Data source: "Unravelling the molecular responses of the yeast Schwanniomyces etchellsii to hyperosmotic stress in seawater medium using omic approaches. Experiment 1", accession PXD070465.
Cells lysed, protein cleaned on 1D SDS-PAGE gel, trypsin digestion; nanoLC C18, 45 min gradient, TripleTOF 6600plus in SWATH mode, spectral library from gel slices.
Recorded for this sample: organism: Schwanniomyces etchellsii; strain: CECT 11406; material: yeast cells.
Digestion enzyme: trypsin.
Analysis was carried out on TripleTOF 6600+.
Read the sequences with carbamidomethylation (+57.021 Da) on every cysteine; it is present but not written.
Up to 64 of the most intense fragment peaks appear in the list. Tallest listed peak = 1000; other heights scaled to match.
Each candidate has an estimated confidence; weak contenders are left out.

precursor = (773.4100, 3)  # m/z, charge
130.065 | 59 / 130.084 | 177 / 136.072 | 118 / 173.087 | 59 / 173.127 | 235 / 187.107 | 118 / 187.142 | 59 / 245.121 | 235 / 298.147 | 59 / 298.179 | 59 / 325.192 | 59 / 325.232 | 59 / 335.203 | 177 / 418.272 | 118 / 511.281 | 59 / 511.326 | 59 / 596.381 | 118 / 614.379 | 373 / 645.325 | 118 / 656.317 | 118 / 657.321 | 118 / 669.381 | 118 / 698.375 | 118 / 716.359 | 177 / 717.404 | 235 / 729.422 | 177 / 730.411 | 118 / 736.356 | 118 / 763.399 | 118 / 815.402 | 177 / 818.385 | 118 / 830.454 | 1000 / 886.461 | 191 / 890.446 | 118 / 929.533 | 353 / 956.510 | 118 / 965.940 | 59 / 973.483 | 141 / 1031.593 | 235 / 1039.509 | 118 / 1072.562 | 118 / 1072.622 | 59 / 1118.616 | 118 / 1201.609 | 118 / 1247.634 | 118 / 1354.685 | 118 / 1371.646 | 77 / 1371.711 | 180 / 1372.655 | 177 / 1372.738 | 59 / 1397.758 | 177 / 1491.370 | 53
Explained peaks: 130.084 -> y1-NH3, 187.107 -> internal SV, 335.203 -> b3-H2O, 418.272 -> y4, 596.381 -> y6-H2O, 614.379 -> y6, 716.359 -> b6, 729.422 -> y7, 736.356 -> b14-NH3^2, 830.454 -> y8, 886.461 -> b8, 929.533 -> y9, 973.483 -> b9, 1072.562 -> b10, 1201.609 -> b11, 1372.655 -> b13-NH3
Top candidate: (-17.03)-QKLEAYVASVESTVTDPVLSAK - fairly confident
Mods: cyclisation to pyroglutamate on the N-terminus | Formula: C103H168N24O36 | Theoretical neutral mass: 2317.2053 Da | Error: +1.2 ppm | Explained intensity: 47% | Backbone bonds with an ion: 10 of 21